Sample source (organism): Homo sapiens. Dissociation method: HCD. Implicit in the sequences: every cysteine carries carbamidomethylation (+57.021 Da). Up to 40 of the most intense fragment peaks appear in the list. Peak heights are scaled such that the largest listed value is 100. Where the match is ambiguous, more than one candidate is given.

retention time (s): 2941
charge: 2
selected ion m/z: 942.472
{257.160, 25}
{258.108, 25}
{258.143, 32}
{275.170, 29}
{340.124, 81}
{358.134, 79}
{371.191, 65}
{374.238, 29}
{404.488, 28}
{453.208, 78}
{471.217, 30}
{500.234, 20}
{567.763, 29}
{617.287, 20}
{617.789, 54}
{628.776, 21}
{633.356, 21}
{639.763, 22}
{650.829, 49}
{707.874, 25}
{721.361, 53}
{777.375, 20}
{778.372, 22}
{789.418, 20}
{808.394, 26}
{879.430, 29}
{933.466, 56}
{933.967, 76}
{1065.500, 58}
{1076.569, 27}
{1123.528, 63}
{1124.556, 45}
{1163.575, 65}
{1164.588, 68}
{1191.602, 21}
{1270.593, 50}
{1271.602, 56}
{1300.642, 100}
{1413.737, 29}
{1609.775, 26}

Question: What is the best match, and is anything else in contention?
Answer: (+42.01)-GGNSILHSAADSVTSAVQK
Conf.: 99%
Lower-ranked matches: nothing close

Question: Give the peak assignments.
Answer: 1300.642 -> y13, 340.124 -> b4-H2O, 358.134 -> b4, 453.208 -> b5-H2O, 933.967 -> parent-NH3++, 1164.588 -> y12 13C, 1163.575 -> y12, 1065.500 -> b11, 933.466 -> parent-H2O++, 617.789 -> b13-NH3++, 721.361 -> b7, 650.829 -> y13++, 258.143 -> y2-NH3, 471.217 -> b5, 374.238 -> y3, 567.763 -> b12-H2O++, 1413.737 -> y14, 275.170 -> y2, 879.430 -> b9, 1076.569 -> y11, 808.394 -> b8, 1609.775 -> b17, 257.160 -> y2-H2O, 258.108 -> internal AAD, 633.356 -> y6, 617.287 -> b13-H2O++

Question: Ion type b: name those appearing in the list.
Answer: b4, b5, b7, b8, b9, b11 and b17.

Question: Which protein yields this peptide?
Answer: Syntaxin-binding protein 6 (STXBP6, Q8NFX7), residues 150 to 168.